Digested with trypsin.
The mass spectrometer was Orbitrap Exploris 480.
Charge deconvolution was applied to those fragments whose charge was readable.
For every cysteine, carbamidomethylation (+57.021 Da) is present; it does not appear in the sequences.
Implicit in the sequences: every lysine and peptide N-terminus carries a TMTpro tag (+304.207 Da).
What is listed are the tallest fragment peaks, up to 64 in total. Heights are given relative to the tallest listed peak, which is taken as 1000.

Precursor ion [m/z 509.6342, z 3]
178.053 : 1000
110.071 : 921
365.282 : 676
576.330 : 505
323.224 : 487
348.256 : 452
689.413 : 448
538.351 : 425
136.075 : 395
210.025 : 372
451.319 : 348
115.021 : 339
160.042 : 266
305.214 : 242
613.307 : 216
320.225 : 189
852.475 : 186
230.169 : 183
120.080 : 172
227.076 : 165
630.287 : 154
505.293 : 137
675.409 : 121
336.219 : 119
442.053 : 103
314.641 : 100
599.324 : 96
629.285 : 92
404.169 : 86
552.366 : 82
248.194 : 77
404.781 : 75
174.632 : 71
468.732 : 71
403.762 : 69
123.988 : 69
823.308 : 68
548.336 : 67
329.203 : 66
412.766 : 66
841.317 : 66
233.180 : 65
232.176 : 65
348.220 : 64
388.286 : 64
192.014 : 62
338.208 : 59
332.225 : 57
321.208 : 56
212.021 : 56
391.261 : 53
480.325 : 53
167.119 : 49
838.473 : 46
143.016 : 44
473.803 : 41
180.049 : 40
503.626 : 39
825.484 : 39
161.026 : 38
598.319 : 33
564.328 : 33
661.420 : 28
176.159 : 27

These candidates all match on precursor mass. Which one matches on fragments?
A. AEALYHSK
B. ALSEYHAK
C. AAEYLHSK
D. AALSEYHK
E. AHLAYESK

A
Matching b and y ions: 9 for A, 2 for B, 6 for C, 2 for D and 3 for E.

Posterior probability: 99%
Peak assignments: 451.319 y1 | 538.351 y2 | 675.409 y3 | 338.208 y3++ | 838.473 y4 | 505.293 b2 | 576.330 b3 | 689.413 b4 | 852.475 b5 | 329.203 y3-H2O++ | 348.256 a1 | 548.336 a3 | 661.420 a4 | 503.626 prec-H2O+++ | 110.071 imm. H | 136.075 imm. Y | 305.214 intact tag